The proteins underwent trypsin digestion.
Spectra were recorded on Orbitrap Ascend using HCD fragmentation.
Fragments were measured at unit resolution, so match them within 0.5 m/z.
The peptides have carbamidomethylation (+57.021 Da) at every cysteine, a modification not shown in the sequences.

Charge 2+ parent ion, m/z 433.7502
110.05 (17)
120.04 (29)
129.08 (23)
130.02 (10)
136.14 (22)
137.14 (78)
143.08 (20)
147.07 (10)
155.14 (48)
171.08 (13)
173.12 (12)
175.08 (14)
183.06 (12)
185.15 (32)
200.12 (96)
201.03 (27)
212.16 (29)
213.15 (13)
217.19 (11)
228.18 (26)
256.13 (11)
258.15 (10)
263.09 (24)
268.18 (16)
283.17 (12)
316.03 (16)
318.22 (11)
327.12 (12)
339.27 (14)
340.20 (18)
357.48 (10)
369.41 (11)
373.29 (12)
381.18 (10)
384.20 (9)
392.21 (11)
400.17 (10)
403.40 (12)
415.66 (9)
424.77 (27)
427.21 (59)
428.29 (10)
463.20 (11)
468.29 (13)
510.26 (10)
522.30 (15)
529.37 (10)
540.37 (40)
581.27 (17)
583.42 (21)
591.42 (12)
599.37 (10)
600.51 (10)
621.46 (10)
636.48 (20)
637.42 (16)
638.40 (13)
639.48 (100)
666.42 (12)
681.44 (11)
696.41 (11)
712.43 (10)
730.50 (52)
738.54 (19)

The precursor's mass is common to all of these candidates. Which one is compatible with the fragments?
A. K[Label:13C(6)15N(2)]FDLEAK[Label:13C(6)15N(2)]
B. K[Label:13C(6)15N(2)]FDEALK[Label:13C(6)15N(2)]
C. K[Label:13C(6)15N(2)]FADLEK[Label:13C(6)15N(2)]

Option B, K[Label:13C(6)15N(2)]FDEALK[Label:13C(6)15N(2)].

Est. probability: 99%
Marked peaks: immonium F at 120.04 | y1-H2O at 137.14 | y1 at 155.14 | y2 at 268.18 | y3 at 339.27 | b3-H2O at 381.18 | p-H2O^2+ at 424.77 | y4 at 468.29 | b4-H2O at 510.26 | b5-H2O at 581.27 | y5 at 583.42 | b5 at 599.37 | b6 at 712.43 | y6 at 730.50